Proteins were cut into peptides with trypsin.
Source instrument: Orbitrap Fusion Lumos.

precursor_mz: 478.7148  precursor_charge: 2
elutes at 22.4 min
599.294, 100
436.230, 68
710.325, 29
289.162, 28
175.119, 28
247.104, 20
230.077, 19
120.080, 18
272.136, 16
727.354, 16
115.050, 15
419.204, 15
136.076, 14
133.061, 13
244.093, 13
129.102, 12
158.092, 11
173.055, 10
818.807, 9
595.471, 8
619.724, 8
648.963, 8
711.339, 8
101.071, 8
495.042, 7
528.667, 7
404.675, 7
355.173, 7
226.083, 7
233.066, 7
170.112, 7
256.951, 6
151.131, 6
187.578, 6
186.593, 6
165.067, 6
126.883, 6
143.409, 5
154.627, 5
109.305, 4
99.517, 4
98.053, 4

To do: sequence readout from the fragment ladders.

The precursor's neutral mass is 955.415 Da, given m/z 478.7148 and charge 2+.

The y ions, taken from the C-terminus, build up from water plus a proton (19.018):
y1 175.119: +156.101 = R
y2 289.162: +114.043 = N
y3 436.230: +147.068 = F
y4 599.294: +163.064 = Y
y5 727.354: +128.060 = Q
Remainder from the last y ion to MH+: 229.07 = maybe D + N; order not shown

b fragments, read from the N-terminus, starting with one proton (1.007):
b(n) 115.050: +114.043 = a gap consistent with N, or G + G
b(n) 230.077: +115.027 = D

These singly charged ions give only part of the sequence: [114.043]DQYFNR.

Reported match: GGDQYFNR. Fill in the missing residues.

114.043 = GG (calculated 114.043)
Total: 955.415 Da calculated, 955.415 Da from the precursor.

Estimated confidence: confident, 99%
Annotation: y1+ (175.119), y2+ (289.162), y3+ (436.230), y4+ (599.294), y5+ (727.354), b2+ (115.050), b3+ (230.077), y1-NH3+ (158.092), y2-NH3+ (272.136), y3-NH3+ (419.204), y5-NH3+ (710.325), internal GD (173.055), internal DQ (244.093), imm Q (101.071), imm F (120.080), imm Y (136.076)